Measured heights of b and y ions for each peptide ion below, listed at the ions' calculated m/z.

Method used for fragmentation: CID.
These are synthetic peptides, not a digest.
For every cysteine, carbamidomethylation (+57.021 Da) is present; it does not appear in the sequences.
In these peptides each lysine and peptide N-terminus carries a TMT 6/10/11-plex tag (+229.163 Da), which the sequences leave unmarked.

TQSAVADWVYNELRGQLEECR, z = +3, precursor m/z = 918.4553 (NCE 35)
331.22, 7 = b1
335.15, 30 = y2
446.20, 4 = y7^2+
459.28, 11 = b2
464.19, 16 = y3
524.25, 2 = y8^2+
546.31, 14 = b3
580.80, 26 = y9^2+
593.23, 7 = y4
617.35, 23 = b4
645.32, 6 = y10^2+
702.34, 6 = y11^2+
706.32, 8 = y5
716.41, 30 = b5
783.87, 9 = y12^2+
787.45, 19 = b6
833.40, 11 = y13^2+
834.38, 8 = y6
891.40, 60 = y7
902.48, 96 = b7
926.44, 100 = y14^2+
931.98, 9 = b14^2+
960.49, 8 = b15^2+
983.96, 5 = y15^2+
1019.48, 20 = y16^2+
1024.52, 27 = b16^2+
1047.50, 2 = y8
1069.01, 7 = y17^2+
1081.07, 11 = b17^2+
1088.56, 17 = b8
1104.53, 20 = y18^2+
1145.59, 64 = b18^2+
1148.04, 19 = y19^2+
1160.58, 4 = y9
1187.63, 22 = b9
1210.11, 80 = b19^2+
1212.07, 21 = y20^2+
1289.63, 16 = y10
1350.69, 5 = b10
1464.73, 3 = b11
1566.73, 1 = y12
1593.77, 7 = b12
1706.86, 2 = b13
1851.88, 1 = y14

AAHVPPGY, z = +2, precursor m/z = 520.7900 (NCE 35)
304.69, 4 = b4^2+
336.16, 4 = y3
353.22, 4 = b5^2+
372.24, 1 = b2
430.25, 7 = b7^2+
433.21, 100 = y4
509.30, 15 = b3
532.28, 3 = y5
608.37, 95 = b4
705.42, 3 = b5

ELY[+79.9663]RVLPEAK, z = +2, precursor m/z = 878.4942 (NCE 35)
359.21, 6 = b1
376.28, 11 = y1
447.31, 26 = y2
472.30, 2 = b2
576.36, 3 = y3
655.34, 10 = b8^2+
673.41, 100 = y4
690.86, 3 = b9^2+
699.39, 12 = y9^2+
715.33, 4 = b3
786.49, 16 = y5
871.43, 3 = b4
885.56, 4 = y6
970.50, 10 = b5
1041.66, 4 = y7
1083.58, 78 = b6
1180.63, 2 = b7
1284.69, 3 = y8
1309.68, 21 = b8
1380.71, 10 = b9
1397.78, 5 = y9

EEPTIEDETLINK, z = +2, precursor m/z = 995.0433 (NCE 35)
359.21, 32 = b1
376.28, 19 = y1
473.79, 4 = y6^2+
488.26, 87 = b2
490.32, 49 = y2
585.31, 5 = b3
603.40, 40 = y3
686.36, 21 = b4
716.49, 19 = y4
751.42, 2 = y11^2+
799.44, 30 = b5
815.94, 1 = y12^2+
817.53, 32 = y5
928.48, 50 = b6
946.58, 90 = y6
1043.51, 99 = b7
1061.60, 36 = y7
1172.55, 32 = b8
1190.65, 44 = y8
1273.60, 16 = b9
1303.73, 15 = y9
1386.68, 27 = b10
1404.78, 7 = y10
1499.77, 31 = b11
1501.83, 100 = y11
1613.81, 16 = b12
1630.87, 14 = y12

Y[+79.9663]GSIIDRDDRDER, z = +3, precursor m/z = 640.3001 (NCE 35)
288.15, 2 = y4^2+
304.16, 43 = y2
345.66, 4 = y5^2+
403.18, 3 = y6^2+
419.19, 3 = y3
473.20, 2 = b1
481.23, 18 = y7^2+
530.22, 2 = b2
557.78, 9 = b7^2+
575.29, 14 = y4
595.28, 1 = y9^2+
615.29, 23 = b8^2+
617.25, 4 = b3
672.81, 15 = b9^2+
690.32, 13 = y5
730.34, 3 = b4
750.86, 12 = b10^2+
805.34, 3 = y6
808.37, 100 = b11^2+
843.42, 2 = b5
872.89, 12 = b12^2+
958.45, 16 = b6
1229.58, 3 = b8
1344.60, 1 = b9

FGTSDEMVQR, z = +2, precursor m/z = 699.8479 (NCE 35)
303.18, 3 = y2
377.24, 11 = b1
402.25, 2 = y3
434.26, 5 = b2
533.29, 31 = y4
535.31, 7 = b3
622.34, 4 = b4
662.33, 100 = y5
737.37, 98 = b5
777.36, 3 = y6
864.39, 8 = y7
866.41, 35 = b6
965.44, 5 = y8
997.45, 25 = b7
1022.46, 27 = y9
1096.52, 22 = b8
1224.58, 18 = b9

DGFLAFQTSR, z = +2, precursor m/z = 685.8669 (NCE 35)
262.15, 3 = y2
345.20, 49 = b1
363.20, 5 = y3
402.22, 11 = b2
491.26, 8 = y4
549.29, 36 = b3
638.33, 20 = y5
662.37, 44 = b4
709.36, 27 = y6
733.41, 79 = b5
822.45, 31 = y7
880.48, 46 = b6
969.52, 14 = y8
1008.54, 40 = b7
1026.54, 100 = y9
1109.58, 13 = b8
1196.61, 13 = b9

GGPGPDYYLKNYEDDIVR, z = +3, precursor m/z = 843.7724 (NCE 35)
287.19, 2 = b1
344.21, 5 = b2
387.27, 26 = y3
498.29, 5 = b4
502.30, 37 = y4
617.33, 10 = y5
690.87, 5 = y9^2+
710.37, 57 = b6
746.37, 4 = y6
747.41, 7 = y10^2+
753.92, 20 = b10^2+
810.94, 17 = b11^2+
828.94, 9 = y11^2+
873.43, 6 = b7
892.47, 8 = b12^2+
909.43, 5 = y7
910.48, 89 = y12^2+
957.00, 21 = b13^2+
1014.51, 82 = b14^2+
1016.51, 8 = y14^2+
1023.47, 10 = y8
1036.49, 6 = b8
1045.03, 2 = y15^2+
1072.02, 100 = b15^2+
1093.55, 18 = y16^2+
1122.06, 7 = y17^2+
1128.56, 17 = b16^2+
1149.58, 5 = b9
1178.10, 41 = b17^2+
1380.73, 2 = y9

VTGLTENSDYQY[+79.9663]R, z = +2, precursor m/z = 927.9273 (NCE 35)
329.24, 14 = b1
418.15, 3 = y2
430.29, 9 = b2
487.31, 10 = b3
546.21, 3 = y3
600.39, 19 = b4
701.44, 13 = b5
709.27, 100 = y4
824.30, 7 = y5
830.48, 24 = b6
911.33, 23 = y6
944.53, 10 = b7
1025.37, 20 = y7
1031.56, 7 = b8
1146.58, 86 = b9
1154.42, 4 = y8
1255.46, 18 = y9
1309.65, 9 = b10
1368.55, 5 = y10
1425.57, 12 = y11
1437.71, 6 = b11
1526.62, 21 = y12
1680.74, 5 = b12

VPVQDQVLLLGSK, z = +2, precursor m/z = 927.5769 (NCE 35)
329.24, 35 = b1
376.28, 8 = y1
426.29, 1 = b2
463.31, 9 = y2
520.33, 48 = y3
525.36, 5 = b3
633.41, 34 = y4
653.42, 6 = b4
746.50, 29 = y5
763.46, 9 = y12^2+
768.45, 38 = b5
859.58, 33 = y6
896.50, 10 = b6
958.65, 10 = y7
995.57, 14 = b7
1086.71, 40 = y8
1108.66, 16 = b8
1201.74, 13 = y9
1221.74, 19 = b9
1329.79, 8 = y10
1334.82, 17 = b10
1391.85, 3 = b11
1428.86, 2 = y11
1478.88, 2 = b12
1525.92, 100 = y12

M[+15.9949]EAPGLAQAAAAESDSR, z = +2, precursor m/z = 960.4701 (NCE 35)
506.25, 17 = b2
577.29, 33 = b3
1076.50, 17 = y11
1343.66, 100 = y14
1414.69, 33 = y15
1658.79, 50 = b15

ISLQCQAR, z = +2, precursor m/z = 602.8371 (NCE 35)
175.12, 5 = y1
246.16, 2 = y2
343.25, 35 = b1
374.21, 3 = y3
430.29, 19 = b2
431.71, 3 = y7^2+
534.25, 10 = y4
543.37, 27 = b3
662.30, 14 = y5
671.43, 51 = b4
775.39, 15 = y6
831.46, 14 = b5
862.42, 100 = y7
959.52, 22 = b6
1030.56, 24 = b7

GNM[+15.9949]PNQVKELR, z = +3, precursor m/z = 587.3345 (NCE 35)
175.12, 6 = y1
287.19, 2 = b1
288.20, 58 = y2
387.76, 2 = y4^2+
401.23, 6 = b2
417.25, 1 = y3
437.29, 4 = y5^2+
501.32, 2 = y6^2+
548.27, 10 = b3
558.34, 1 = y7^2+
606.87, 10 = y8^2+
672.38, 9 = b8^2+
680.38, 2 = y9^2+
736.90, 100 = b9^2+
759.37, 2 = b5
774.50, 4 = y4
793.44, 27 = b10^2+
873.57, 1 = y5
887.42, 1 = b6